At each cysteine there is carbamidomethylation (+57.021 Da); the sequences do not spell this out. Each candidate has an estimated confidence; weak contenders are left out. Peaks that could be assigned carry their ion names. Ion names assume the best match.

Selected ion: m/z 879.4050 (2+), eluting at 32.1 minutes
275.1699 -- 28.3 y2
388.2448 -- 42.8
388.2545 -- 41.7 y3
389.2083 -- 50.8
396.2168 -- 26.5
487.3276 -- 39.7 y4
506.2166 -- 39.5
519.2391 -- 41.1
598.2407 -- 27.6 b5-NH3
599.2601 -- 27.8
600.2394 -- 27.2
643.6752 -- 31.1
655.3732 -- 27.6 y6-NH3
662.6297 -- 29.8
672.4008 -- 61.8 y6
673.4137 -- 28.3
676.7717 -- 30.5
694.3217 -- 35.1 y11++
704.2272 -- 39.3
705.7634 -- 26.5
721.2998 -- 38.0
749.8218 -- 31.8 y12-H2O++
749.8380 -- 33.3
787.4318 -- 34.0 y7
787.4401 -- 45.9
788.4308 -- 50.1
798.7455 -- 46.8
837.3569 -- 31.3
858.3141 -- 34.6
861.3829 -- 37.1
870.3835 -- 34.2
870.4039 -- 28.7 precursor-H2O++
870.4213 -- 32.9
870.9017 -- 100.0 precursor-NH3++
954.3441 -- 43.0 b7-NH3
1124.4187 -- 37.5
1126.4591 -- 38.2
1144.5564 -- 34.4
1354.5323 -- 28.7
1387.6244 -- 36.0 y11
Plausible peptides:
1. QLEEDLY(ph)DGQVLQK (90%)
PTMs: phosphorylation on Y7; Chemical formula: C73H117N18O30P; Mass error: +1.9 ppm; Share of listed intensity explained: 36%; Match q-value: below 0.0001

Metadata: Taxonomy: Homo sapiens. Recorded for this sample: strain: HEK293T; material: cell lysate; extract: TiO2 phosphopeptide enrichment. Peptides were produced with trypsin as the protease.